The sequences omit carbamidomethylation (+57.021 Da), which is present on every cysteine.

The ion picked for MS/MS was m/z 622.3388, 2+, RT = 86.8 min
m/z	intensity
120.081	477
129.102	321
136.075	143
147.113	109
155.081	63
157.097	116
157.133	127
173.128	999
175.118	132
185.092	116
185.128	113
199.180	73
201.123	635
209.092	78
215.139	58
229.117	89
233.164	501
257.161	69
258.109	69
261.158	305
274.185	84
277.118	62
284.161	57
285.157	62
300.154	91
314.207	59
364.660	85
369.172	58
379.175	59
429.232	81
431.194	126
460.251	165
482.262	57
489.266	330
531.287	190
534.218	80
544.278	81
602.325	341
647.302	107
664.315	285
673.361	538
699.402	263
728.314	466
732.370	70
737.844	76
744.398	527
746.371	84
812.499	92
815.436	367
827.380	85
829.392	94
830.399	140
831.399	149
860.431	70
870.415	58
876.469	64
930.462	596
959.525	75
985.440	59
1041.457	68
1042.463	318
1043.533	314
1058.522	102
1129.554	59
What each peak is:
y1+ 175.118
y2+ 274.185
y4+ 460.251
y5+ 531.287
y6+ 602.325
y7+ 673.361
y8+ 744.398
y9+ 815.436
y10+ 930.462
b2+ 201.123
b3+ 314.207
b4+ 429.232
y2-NH3+ 257.161
b5-H2O+ 482.262
a2+ 173.128
internal-LD 229.117
internal-DAA 258.109
internal-AAAA 285.157
internal-LDA 300.154
Rank 1: SLLDAAAAAGEVR
How sure: high
Lower-ranked matches: -
Mods: none | Elemental formula: C52H90N16O19 | Monoisotopic mass: 1242.6568 Da | Error: +5.0 ppm | Bond coverage: 10 of 12 | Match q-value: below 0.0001 | Precursor neutral mass: 1242.663 Da | Stretches of unproven order: S1-L2, G10-E11
Likely co-fragmented peptide: LFEPGSYELVPHDGM(+15.99)R [z=3] - b2+ 261.158, y3+ 379.175, b5+ 544.278, y6+ 728.314, y7+ 827.380

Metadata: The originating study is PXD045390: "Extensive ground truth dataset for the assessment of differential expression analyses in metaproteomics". Protein cleavage by trypsin. Instrument used: Orbitrap Exploris 480. Fragmentation used: HCD.